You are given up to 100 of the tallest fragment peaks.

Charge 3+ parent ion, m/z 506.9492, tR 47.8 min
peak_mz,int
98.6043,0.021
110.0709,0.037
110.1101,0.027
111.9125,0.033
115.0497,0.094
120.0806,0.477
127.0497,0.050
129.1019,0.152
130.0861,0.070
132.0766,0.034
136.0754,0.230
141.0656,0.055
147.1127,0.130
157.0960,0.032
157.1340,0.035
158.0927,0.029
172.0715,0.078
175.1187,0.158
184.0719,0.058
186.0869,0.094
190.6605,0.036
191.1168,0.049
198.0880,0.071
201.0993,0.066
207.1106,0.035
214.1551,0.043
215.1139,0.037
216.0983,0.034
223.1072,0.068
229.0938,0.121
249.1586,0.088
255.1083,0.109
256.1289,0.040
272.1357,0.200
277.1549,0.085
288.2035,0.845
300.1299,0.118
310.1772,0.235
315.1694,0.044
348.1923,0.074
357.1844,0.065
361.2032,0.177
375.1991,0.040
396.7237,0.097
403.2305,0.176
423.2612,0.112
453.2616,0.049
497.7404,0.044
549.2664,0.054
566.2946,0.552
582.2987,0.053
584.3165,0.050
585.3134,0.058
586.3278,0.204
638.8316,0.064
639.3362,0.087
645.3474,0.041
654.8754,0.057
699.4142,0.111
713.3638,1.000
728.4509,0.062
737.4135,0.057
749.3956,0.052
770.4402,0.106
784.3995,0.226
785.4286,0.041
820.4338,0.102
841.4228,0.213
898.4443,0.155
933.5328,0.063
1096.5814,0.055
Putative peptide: KRTESFALYIYK - firm
Precursor mass error: +1.0 ppm
Explained intensity: 27%
Bond coverage: 6 of 11
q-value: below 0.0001
From protein: Histone H2B (TGME49_209910, A0A125YMF5)
Residues: 29-40
Taxon: Toxoplasma gondii
Neutral mass: 1517.826 Da
Fragment matches: imm. F = 120.0806; y1-H2O = 129.1019; y1-NH3 = 130.0861; imm. Y = 136.0754; y1 = 147.1127; y2 = 310.1772; int(ALY) = 348.1923; b6²⁺ = 375.1991; y3 = 423.2612; b5-H2O = 584.3165; y4 = 586.3278; y5 = 699.4142; b6 = 749.3956; y6 = 770.4402; b7 = 820.4338; b8 = 933.5328; b9 = 1096.5814
Likely interfering peptide: GGGGAFYDLR [z=2] - b2 = 115.0497; b3 = 172.0715; y1 = 175.1187; b4 = 229.0938; y2 = 288.2035; b5 = 300.1299; y3 = 403.2305; y4 = 566.2946; y5 = 713.3638; y6 = 784.3995; y7 = 841.4228; y8 = 898.4443

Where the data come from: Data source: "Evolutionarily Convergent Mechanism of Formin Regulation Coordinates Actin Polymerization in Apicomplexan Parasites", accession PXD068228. The origin of the sample is Toxoplasma gondii ME49. The digest was prepared with trypsin. Instrument of acquisition: Orbitrap Eclipse.